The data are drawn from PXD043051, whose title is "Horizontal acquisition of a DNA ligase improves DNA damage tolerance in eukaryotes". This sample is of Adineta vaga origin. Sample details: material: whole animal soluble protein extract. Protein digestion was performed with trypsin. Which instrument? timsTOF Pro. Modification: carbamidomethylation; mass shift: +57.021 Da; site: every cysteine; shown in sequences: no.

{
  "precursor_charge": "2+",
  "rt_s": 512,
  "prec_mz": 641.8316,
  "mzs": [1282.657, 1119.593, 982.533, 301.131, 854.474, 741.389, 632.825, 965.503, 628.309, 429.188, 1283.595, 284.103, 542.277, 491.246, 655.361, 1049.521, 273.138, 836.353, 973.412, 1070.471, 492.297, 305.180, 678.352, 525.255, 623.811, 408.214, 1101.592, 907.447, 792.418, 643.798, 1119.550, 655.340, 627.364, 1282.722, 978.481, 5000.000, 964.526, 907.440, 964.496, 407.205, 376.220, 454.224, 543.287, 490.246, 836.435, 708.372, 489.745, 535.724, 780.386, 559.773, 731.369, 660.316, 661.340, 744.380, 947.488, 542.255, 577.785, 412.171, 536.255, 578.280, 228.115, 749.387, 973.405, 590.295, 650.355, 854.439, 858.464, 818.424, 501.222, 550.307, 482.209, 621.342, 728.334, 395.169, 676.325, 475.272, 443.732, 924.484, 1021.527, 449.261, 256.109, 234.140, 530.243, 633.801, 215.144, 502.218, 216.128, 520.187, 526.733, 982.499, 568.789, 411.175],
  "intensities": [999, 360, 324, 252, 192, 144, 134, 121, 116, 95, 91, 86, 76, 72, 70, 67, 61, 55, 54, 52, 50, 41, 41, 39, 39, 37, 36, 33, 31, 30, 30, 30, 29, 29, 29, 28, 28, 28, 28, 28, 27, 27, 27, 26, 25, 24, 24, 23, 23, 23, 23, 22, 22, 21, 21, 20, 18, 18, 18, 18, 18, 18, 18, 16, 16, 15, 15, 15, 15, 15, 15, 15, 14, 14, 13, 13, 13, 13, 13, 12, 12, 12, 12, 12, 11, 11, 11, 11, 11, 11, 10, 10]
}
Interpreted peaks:
305.18 → y3 +ASK
376.22 → y4 +A
491.25 → y5 +D
628.31 → y6 +H
741.39 → y7 +L
854.47 → y8 +L
982.53 → y9 +Q
1119.59 → y10 +H
301.13 → b2 +YH
429.19 → b3 +Q
542.28 → b4 +L
655.36 → b5 +L
792.42 → b6 +H
907.44 → b7 +D
454.22 → b7^2+
978.48 → b8 +A
489.75 → b8^2+
1049.52 → b9 +A
525.26 → b9^2+
964.53 → y9-H2O
965.50 → y9-NH3
1101.59 → y10-H2O
411.18 → b3-H2O
559.77 → b10-H2O^2+
273.14 → a2
627.36 → a5
1021.53 → a9
632.83 → precursor-H2O^2+
1282.66 → precursor
395.17 → int(HDAA)
492.30 → int(HQLL)
490.25 → b8^2+ M+1
Peptide call: YHQLLHDAASK, probability 0.99
Modifications: none; Formula: C57H87N17O17; Error: +1.6 ppm; Matched intensity: 72%; Backbone bonds with an ion: 9 of 10; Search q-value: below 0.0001; Measured neutral mass: 1281.649 Da